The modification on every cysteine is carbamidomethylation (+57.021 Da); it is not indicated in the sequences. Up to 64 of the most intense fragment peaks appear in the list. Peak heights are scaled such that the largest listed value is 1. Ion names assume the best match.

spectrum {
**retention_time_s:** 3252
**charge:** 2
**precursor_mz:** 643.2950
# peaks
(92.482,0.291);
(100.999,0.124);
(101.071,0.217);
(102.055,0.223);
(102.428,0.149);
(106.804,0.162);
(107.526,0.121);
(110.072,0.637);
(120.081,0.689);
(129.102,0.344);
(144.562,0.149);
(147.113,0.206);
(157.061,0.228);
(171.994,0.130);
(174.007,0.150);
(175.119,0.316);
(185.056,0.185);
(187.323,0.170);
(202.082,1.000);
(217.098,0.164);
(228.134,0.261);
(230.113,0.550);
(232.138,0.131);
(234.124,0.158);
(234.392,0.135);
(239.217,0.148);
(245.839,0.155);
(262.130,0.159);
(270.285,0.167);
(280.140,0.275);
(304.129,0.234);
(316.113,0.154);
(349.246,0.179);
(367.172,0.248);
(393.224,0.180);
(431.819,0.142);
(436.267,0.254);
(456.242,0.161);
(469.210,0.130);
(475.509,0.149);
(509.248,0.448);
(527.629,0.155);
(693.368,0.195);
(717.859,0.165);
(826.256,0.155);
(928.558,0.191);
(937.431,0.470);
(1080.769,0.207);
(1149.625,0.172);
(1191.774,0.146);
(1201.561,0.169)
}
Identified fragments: 230.113 (y(2) +PN) | 367.172 (y(3) +H) | 509.248 (y(5) +AA) | 693.368 (y(7) +AL) | 937.431 (y(9) +DE) | 202.082 (b(2) +SN) | 185.056 (b(2)-NH3) | 280.140 (internal AAH) | 316.113 (internal DEA) | 393.224 (internal LAAH) | 102.055 (immonium E) | 110.072 (immonium H) | 120.081 (immonium F)
Best hit: SNFDEALAAHPN
Match probability: 99%
Alternative assignments: none found
Elemental formula: C55H80N16O20 | Calculated monoisotopic mass: 1284.5735 Da | Bond coverage: 6 of 11 | Neutral mass: 1284.575 Da | Termini: one end was not made by the enzyme

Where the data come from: The material is from Dicentrarchus labrax. European seabass juveniles were fed plant-based diets with four dietary methionine levels (0.77%, 1%, 1.36% and 1.66% w/w; 1% is the reference diet) for 85 days in triplicate tanks. Liver proteomes of three fish per tank (nine per diet) were compared by label-free shotgun proteomics to assess the hepatic response to methionine supplementation. Conditions of this sample: material: liver; time: 85 days of feeding. Enzyme: trypsin. Data acquired on Q Exactive.